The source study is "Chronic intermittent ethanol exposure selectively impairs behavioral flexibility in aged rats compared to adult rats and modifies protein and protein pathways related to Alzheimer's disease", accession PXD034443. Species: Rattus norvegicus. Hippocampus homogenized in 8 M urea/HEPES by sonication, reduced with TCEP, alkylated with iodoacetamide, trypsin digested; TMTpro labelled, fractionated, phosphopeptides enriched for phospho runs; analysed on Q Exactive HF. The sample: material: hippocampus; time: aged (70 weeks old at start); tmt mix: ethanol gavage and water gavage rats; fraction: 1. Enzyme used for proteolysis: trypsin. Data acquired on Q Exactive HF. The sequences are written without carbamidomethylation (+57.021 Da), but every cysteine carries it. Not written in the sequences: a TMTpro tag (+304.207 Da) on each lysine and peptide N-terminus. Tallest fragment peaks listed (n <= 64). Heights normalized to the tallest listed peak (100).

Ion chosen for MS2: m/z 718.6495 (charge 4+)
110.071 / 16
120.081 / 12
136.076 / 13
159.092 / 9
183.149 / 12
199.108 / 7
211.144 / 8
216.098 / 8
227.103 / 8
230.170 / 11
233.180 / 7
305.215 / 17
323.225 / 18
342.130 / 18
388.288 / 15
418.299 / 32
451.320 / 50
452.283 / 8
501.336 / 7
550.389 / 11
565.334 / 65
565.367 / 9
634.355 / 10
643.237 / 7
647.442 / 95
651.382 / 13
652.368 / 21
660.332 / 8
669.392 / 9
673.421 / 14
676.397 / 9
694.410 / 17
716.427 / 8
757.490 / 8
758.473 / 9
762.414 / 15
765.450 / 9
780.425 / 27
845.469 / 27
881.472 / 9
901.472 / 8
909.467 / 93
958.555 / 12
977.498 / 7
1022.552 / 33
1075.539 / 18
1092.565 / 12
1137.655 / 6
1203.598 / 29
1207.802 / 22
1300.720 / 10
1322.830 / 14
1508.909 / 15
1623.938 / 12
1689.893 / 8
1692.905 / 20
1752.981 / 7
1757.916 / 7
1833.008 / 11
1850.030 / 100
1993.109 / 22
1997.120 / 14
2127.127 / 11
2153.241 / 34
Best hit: LM[+15.9949]SQELPEDWDKQPVK (99%)
Modified residues: oxidation on M2
Formula: C110[13C]21H210N24[15N]6O38S
Error: +0.7 ppm
Backbone bonds with an ion: 14 of 15
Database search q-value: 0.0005
Protein: Protein disulfide-isomerase (P4hb, P04785)
Precursor neutral mass: 2870.569 Da
Order not shown by the fragments: K12-Q13
What each peak is: {"1850.030": "y(10)", "647.442": "y(3)", "909.467": "b(5)", "565.334": "b(2)", "451.320": "y(1)", "1022.552": "b(6)", "418.299": "b(1)", "780.425": "b(4)", "845.469": "b(5)-CH4SO", "1207.802": "y(5)", "652.368": "b(3)", "342.130": "int PED", "1075.539": "int PEDWDK", "305.215": "whole tag", "1508.909": "y(7)", "762.414": "b(4)-H2O", "1322.830": "y(6)", "183.149": "int LP-CO", "1623.938": "y(8)", "958.555": "b(6)-CH4SO", "1833.008": "y(10)-NH3", "550.389": "y(2)", "634.355": "b(3)-H2O", "881.472": "a(5)", "758.473": "y(4)-NH3", "676.397": "int DKQ", "159.092": "imm. W", "216.098": "int SQ", "227.103": "int PE", "716.427": "b(4)-CH4SO", "757.490": "y(4)-H2O", "211.144": "int LP", "1752.981": "y(9)", "643.237": "int PEDWD", "199.108": "int PE-CO", "501.336": "b(2)-CH4SO"}